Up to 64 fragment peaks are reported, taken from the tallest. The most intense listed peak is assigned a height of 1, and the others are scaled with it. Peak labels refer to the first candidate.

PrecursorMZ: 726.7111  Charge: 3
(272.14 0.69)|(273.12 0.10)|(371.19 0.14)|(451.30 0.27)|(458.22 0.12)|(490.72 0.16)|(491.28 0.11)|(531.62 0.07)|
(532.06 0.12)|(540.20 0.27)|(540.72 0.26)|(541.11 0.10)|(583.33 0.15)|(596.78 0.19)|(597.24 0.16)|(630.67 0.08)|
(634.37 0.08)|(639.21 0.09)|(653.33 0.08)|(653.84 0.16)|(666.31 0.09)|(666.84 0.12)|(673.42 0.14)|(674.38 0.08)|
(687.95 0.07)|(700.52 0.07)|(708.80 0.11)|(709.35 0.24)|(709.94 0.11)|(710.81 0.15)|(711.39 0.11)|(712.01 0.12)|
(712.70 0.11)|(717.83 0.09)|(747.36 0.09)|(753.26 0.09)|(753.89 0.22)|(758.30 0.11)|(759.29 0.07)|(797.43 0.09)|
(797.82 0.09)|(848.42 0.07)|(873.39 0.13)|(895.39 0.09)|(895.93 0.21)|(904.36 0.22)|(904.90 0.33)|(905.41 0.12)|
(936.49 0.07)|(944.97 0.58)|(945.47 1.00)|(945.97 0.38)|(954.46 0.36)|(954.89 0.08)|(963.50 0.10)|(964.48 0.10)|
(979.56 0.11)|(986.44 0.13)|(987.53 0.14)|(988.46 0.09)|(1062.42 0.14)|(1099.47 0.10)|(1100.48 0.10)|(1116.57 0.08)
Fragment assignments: 272.14 = y2, 371.19 = y3, 451.30 = y8^2+, 458.22 = y4, 639.21 = b9^2+, 673.42 = y6, 674.38 = y6 13C, 687.95 = b10-H2O^2+, 747.36 = b4, 753.26 = b11^2+, 848.42 = b5, 904.90 = b14^2+, 944.97 = b15-H2O^2+, 954.46 = b15^2+, 963.50 = b6, 1062.42 = b7, 1116.57 = y10
Matches:
- (tmtpro)-LDDVTDVQSDLSQSVPR [99%]
PTMs: a TMTpro tag on the N-terminus; Chemical formula: C85[13C]7H153N23[15N]2O35; Calculated mass: 2177.1136 Da; Backbone bonds with an ion: 9 of 16; Observed mass: 2177.111 Da; Residues whose order the peaks leave open: L1-V4, Q8-S9, D10-L11, S12-Q13, P16-R17

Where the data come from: The sample derives from Streptomyces formicae. Enzyme used for proteolysis: trypsin. Note that the data were acquired on Orbitrap Eclipse with CID fragmentation. Fragment m/z values are accurate only to about 0.5.